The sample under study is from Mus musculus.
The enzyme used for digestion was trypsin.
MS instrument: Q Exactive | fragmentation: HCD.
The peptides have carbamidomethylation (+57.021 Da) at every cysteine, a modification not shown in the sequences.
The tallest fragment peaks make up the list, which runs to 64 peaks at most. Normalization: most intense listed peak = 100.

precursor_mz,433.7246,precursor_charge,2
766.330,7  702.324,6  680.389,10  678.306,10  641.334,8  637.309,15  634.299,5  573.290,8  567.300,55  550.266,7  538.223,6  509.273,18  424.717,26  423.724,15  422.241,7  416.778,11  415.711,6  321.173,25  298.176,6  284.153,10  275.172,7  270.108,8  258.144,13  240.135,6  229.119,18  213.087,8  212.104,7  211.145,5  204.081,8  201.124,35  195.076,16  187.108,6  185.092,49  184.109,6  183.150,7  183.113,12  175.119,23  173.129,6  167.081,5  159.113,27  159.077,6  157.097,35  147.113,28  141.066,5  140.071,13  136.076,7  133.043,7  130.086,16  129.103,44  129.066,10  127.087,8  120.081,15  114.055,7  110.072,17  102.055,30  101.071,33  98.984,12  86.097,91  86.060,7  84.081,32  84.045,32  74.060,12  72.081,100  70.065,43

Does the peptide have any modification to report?
No modification to report.

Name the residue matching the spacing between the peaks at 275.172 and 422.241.
Gap: 147.069 | Match: phenylalanine (F) | Residue mass: 147.068

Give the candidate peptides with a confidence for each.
{"QTGASFQK": 0.99}

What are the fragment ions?
- T immonium, 74.060
- Q-NH3 immonium, 84.045
- K-NH3 immonium, 84.081
- a_1, 101.071
- F immonium, 120.081
- y_1-H2O, 129.103
- y_1-NH3, 130.086
- y_1, 147.113
- b_2-H2O, 212.104
- b_2-NH3, 213.087
- y_2-NH3, 258.144
- b_3-NH3, 270.108
- y_2, 275.172
- y_3, 422.241
- p-H2O²⁺, 424.717
- y_4, 509.273
- b_7-H2O, 702.324

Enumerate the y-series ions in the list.
y1, y2, y3 and y4.

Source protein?
Secretory carrier-associated membrane protein 3 (Scamp3, O35609), residues 308 to 315 (shared; other genes: 1).

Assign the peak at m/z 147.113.
The ion observed at m/z 147.113 is y_1. It represents the last residue (K), charge 1+.